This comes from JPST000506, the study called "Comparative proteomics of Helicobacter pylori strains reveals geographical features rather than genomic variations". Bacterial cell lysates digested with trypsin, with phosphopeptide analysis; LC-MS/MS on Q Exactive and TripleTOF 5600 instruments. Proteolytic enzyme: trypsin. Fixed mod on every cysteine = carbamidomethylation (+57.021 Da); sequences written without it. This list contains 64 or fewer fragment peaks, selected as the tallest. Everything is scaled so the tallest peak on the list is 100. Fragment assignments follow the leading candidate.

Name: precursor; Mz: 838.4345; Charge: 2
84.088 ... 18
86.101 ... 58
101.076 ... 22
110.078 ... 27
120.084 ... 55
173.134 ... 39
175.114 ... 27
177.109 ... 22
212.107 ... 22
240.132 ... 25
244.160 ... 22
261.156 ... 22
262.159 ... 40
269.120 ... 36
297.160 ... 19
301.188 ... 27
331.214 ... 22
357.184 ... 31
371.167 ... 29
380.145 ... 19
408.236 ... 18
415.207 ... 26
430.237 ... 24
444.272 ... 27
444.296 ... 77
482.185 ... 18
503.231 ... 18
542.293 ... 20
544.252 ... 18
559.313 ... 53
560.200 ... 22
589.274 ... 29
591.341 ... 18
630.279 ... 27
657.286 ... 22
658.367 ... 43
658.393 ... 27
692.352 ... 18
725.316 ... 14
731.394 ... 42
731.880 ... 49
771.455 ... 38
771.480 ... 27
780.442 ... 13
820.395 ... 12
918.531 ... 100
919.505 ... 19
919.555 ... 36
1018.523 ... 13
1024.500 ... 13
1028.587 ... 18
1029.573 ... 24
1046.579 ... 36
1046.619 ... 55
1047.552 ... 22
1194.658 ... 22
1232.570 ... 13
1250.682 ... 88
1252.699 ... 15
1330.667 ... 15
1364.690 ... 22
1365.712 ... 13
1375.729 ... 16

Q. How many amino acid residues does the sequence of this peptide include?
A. A total of 15 residues.

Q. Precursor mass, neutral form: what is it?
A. First m/z − 1.00728, then × 2: 1674.854 Da.

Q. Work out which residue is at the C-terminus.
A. R, that is, arginine.

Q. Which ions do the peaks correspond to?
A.
immonium F 120.08
y_3 331.21
y_4 444.30
y_5-NH3 542.29
internal PNGFQ 544.25
y_5 559.31
b_6 630.28
y_6 658.39
y_13++ 731.39
y_7 771.48
y_8 918.53
y_9-H2O 1028.59
y_9-NH3 1029.57
y_9 1046.62
y_11 1250.68

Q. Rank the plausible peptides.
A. VDPNGFQFLVDLGVR [very strong]

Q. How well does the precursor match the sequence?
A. Calculated m/z: 838.4438; error: -11.0 ppm.